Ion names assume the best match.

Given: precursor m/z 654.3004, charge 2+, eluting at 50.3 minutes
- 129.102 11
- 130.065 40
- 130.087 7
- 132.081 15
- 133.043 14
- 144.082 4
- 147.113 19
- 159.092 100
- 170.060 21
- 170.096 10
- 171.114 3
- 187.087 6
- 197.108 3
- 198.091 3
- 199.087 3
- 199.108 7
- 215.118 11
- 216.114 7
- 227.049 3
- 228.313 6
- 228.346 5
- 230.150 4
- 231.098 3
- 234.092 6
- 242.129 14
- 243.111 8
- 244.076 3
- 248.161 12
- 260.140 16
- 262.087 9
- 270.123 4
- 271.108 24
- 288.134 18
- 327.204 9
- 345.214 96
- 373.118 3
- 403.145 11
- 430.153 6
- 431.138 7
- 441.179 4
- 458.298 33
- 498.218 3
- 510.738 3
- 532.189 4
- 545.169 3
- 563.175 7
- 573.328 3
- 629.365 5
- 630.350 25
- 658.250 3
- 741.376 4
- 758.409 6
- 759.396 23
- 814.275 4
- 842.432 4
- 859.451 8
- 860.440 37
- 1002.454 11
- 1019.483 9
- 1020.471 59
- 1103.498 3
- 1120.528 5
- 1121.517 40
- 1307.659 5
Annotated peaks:
y1	147.11
y2	248.16
y3	345.21
y4	458.30
y5	573.33
y6	630.35
y7	759.40
y8	860.44
y9	1020.47
y9^2	510.74
y10	1121.52
b2	288.13
y1-18	129.10
y1-17	130.09
y2-18	230.15
y3-18	327.20
y7-18	741.38
y8-18	842.43
y9-18	1002.45
y10-18	1103.50
b2-18	270.12
b3-18	430.15
a2	260.14
internal-PT-28	171.11
internal-PT	199.11
internal-TE	231.10
internal-TC[Carbamidomethyl]-28	234.09
internal-TC[Carbamidomethyl]-18	244.08
internal-TC[Carbamidomethyl]	262.09
internal-TEGN[Deamidated]	403.15
imm. C(cam)	133.04
imm. W	159.09
Leading candidate: WTC[Carbamidomethyl]TEGN[Deamidated]LPTK
Estimated confidence: 0.99
Modified residues: carbamidomethylation on C3 and deamidation on N7
Chemical formula: C56H86N14O20S
Calculated monoisotopic mass: 1306.5864 Da
Precursor mass error: -0.1 ppm
Explained intensity: 70%
Cleavages seen: 10 of 10
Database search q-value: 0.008
Species: Kingella kingae
Stretches of unproven order: none

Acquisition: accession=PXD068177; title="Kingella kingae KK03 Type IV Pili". The biological source of the sample is Kingella kingae PYKK081. The sample: strain: KK03; genotype: wild type; material: purified type IV pili; medium: chocolate agar. Digestion of the proteins employed trypsin. Acquired on Orbitrap Exploris 480.